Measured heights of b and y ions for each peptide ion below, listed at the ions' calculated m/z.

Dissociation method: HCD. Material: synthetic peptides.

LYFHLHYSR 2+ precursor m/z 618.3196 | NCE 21
175.119=5% (y1)
262.151=10% (y2)
277.155=20% (b2)
406.712=33% (y6 2+)
424.223=6% (b3)
425.214=18% (y3)
480.246=100% (y7 2+)
561.282=19% (b4)
561.778=32% (y8 2+)
562.273=60% (y4)
674.366=31% (b5)
675.357=40% (y5)
811.425=13% (b6)
812.416=30% (y6)
959.485=23% (y7)
974.488=5% (b7)

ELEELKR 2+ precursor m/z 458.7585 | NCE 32
175.119=41% (y1)
243.134=16% (b2)
273.174=4% (y4 2+)
303.214=28% (y2)
337.695=13% (y5 2+)
372.177=4% (b3)
394.237=20% (y6 2+)
416.298=41% (y3)
545.341=54% (y4)
674.383=100% (y5)
742.398=2% (b6)
787.467=6% (y6)

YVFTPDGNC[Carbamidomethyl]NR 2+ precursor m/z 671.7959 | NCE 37
175.119=15% (y1)
263.139=57% (b2)
289.162=5% (y2)
410.207=6% (b3)
416.672=27% (y7 2+)
449.193=4% (y3)
467.196=2% (y8 2+)
511.255=3% (b4)
563.235=3% (y4)
620.257=100% (y5)
735.284=32% (y6)
832.337=95% (y7)
933.384=19% (y8)
1080.453=37% (y9)
1179.521=3% (y10)

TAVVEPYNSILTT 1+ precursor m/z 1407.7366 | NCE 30
173.092=39% (b2)
272.160=100% (b3)
371.229=59% (b4)
500.271=69% (b5)
597.324=19% (b6)
760.388=20% (b7)
874.430=20% (b8)
908.472=73% (y8)
961.463=52% (b9)
1037.515=7% (y9)
1074.547=14% (b10)

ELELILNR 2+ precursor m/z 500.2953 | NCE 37
175.119=32% (y1)
243.134=38% (b2)
289.162=24% (y2)
372.177=10% (b3)
402.246=100% (y3)
515.330=97% (y4)
628.414=77% (y5)
757.457=75% (y6)
870.541=3% (y7)

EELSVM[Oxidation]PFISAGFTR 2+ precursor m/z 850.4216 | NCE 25
259.092=14% (b2)
276.167=2% (y2)
372.177=7% (b3)
459.209=5% (b4)
480.257=5% (y4)
498.269=3% (y9 2+)
551.294=5% (y5)
558.277=5% (b5)
571.787=16% (y10 2+)
621.321=3% (y11 2+)
638.326=24% (y6)
664.837=3% (y12 2+)
705.312=9% (b6)
721.379=10% (y13 2+)
751.410=6% (y7)
898.478=4% (y8)
995.531=100% (y9)
1062.518=3% (b9)
1142.566=46% (y10)
1241.635=11% (y11)
1328.667=14% (y12)
1441.751=2% (y13)

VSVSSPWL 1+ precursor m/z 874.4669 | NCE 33
187.108=9% (b2)
286.176=1% (b3)
318.181=27% (y2)
373.208=1% (b4)
415.234=100% (y3)
460.240=1% (b5)
502.266=11% (y4)
557.293=1% (b6)
743.372=1% (b7)

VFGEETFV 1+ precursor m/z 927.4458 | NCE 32
118.086=3% (y1)
247.144=100% (b2)
265.155=57% (y2)
304.166=78% (b3)
366.202=11% (y3)
433.208=57% (b4)
495.245=6% (y4)
562.251=22% (b5)
663.298=39% (b6)
810.367=18% (b7)

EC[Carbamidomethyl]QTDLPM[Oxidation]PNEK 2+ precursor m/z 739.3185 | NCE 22
147.113=4% (y1)
276.155=3% (y2)
290.081=12% (b2)
418.139=5% (b3)
487.251=55% (y4)
519.187=4% (b4)
594.782=6% (y10 2+)
674.797=1% (y11 2+)
731.339=100% (y6)
747.298=23% (b6)
844.423=20% (y7)
959.450=20% (y8)
991.386=12% (b8)
1060.498=19% (y9)
1188.557=11% (y10)
1331.524=1% (b11)

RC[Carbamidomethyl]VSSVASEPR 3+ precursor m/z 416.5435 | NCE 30
159.073=4% (b2 2+)
175.119=25% (y1)
252.123=4% (b4 2+)
272.172=85% (y2)
280.145=1% (y5 2+)
317.139=8% (b2)
401.214=8% (y3)
488.246=69% (y4)
503.239=12% (b4)
559.283=100% (y5)
590.271=81% (b5)
658.352=8% (y6)
689.340=32% (b6)
745.384=6% (y7)
760.377=5% (b7)